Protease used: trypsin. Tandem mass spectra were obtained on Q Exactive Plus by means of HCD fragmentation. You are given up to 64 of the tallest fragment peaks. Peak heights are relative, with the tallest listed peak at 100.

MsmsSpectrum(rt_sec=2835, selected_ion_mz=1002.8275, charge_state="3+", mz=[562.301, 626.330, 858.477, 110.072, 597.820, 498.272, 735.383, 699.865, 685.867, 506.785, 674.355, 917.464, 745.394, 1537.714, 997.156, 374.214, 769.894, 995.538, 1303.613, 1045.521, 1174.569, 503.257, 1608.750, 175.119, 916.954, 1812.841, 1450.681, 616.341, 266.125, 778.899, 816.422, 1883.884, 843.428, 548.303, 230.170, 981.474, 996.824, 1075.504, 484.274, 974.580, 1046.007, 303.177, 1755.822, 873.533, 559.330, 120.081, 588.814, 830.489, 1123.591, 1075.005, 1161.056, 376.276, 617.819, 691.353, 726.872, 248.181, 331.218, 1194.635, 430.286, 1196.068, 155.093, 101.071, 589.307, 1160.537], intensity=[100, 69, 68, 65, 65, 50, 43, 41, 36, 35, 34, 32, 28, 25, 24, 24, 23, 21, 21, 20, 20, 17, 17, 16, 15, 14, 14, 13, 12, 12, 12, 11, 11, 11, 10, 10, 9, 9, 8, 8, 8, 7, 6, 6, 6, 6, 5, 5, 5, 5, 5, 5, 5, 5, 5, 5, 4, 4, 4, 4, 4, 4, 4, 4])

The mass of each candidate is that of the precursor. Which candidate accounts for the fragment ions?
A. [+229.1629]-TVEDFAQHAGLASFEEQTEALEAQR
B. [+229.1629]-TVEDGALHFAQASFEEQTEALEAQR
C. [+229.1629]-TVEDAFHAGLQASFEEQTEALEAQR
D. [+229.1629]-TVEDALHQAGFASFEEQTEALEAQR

D
Matched b and y ions by option: 24 for A, 24 for B, 25 for C and 36 for D.

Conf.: almost certain
Fragment matches: 101.071 = Q immonium, 110.072 = H immonium, 120.081 = F immonium, 175.119 = y(1), 230.170 = whole tag, 266.125 = int(HQ), 303.177 = y(2), 331.218 = b(1), 374.214 = y(3), 430.286 = b(2), 498.272 = b(7)^2, 503.257 = y(4), 559.330 = b(3), 562.301 = b(8)^2, 588.814 = b(9)-H2O^2, 589.307 = b(9)-NH3^2, 597.820 = b(9)^2, 616.341 = y(5), 617.819 = b(10)-NH3^2, 626.330 = b(10)^2, 674.355 = b(4), 691.353 = b(11)-NH3^2, 699.865 = b(11)^2, 726.872 = b(12)-NH3^2, 735.383 = b(12)^2, 745.394 = b(5), 769.894 = b(13)-H2O^2, 778.899 = b(13)^2, 816.422 = y(7), 843.428 = b(14)-H2O^2, 858.477 = b(6), 916.954 = b(15)^2, 917.464 = y(8), 981.474 = b(16)^2, 995.538 = b(7), 996.824 = precursor-H2O^3, 997.156 = precursor-NH3^3, 1045.521 = y(9), 1075.005 = y(19)^2, 1075.504 = y(19)^2 iso1, 1123.591 = b(8), 1174.569 = y(10), 1194.635 = b(9), 1196.068 = b(20)^2, 1303.613 = y(11), 1450.681 = y(12), 1537.714 = y(13), 1608.750 = y(14), 1755.822 = y(15), 1812.841 = y(16), 1883.884 = y(17)